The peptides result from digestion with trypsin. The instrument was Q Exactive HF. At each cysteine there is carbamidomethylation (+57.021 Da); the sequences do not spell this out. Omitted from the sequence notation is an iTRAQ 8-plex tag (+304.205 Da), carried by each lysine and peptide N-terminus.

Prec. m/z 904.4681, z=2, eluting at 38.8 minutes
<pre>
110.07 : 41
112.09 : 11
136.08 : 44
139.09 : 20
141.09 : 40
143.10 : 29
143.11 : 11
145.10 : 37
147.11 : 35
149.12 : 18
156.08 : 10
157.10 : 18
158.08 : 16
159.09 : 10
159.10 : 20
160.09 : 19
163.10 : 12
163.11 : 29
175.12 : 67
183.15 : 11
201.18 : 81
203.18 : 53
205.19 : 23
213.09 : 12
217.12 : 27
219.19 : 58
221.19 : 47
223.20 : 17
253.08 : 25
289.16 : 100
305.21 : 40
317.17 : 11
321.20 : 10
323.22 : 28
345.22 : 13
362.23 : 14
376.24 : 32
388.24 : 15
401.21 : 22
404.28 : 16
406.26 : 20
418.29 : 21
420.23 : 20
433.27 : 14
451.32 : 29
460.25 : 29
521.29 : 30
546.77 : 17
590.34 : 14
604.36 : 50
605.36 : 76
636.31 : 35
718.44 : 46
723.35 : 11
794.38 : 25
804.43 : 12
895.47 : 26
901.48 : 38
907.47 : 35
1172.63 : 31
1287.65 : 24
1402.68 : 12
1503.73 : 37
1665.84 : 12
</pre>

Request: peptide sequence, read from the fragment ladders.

The precursor m/z of 904.4681 at charge 2+ translates to a neutral mass of 1806.922 Da.

Reading the y ions from the C-terminus, with water plus a proton (19.018) as the start:
y1 175.12: +156.10 = R
y? 289.16: +114.04 = perhaps N, or G + G
y? 804.43: +515.27 = a gap of unknown composition
y? 901.48: +97.05 = P
y? 1172.63: +271.15 = a gap of unknown composition
y? 1287.65: +115.02 = D
y? 1402.68: +115.03 = D
From the final y ion to the full peptide (MH+): 405.25 = T with the terminal +304.21

Here is the b series, read from the N-terminus and starting from a proton (1.007):
b1 406.26: +405.25 = T with the terminal +304.21
b2 521.29: +115.03 = D
b3 636.31: +115.02 = D
b4 723.35: +87.04 = S
b5 794.38: +71.03 = A
b6 907.47: +113.09 = L/I

From these steps alone: TDDSALP{515.27}{114.04}R. Each L may be isoleucine.

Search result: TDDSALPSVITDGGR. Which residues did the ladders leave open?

The gap of 515.27 is SVITD, calculated 515.259.
The gap of 114.04 is GG, calculated 114.043.
Whole peptide: calculated 1806.927 Da, measured 1806.922.

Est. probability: 99%
Labelled peaks: R-NH3 immonium = 112.09 | y1 = 175.12 | y3 = 289.16 | b1 = 406.26 | b2 = 521.29 | b3 = 636.31 | b4 = 723.35 | b5 = 794.38 | y8 = 804.43 | p-H2O 2+ = 895.47 | y9 = 901.48 | b6 = 907.47 | y12 = 1172.63 | y13 = 1287.65 | y14 = 1402.68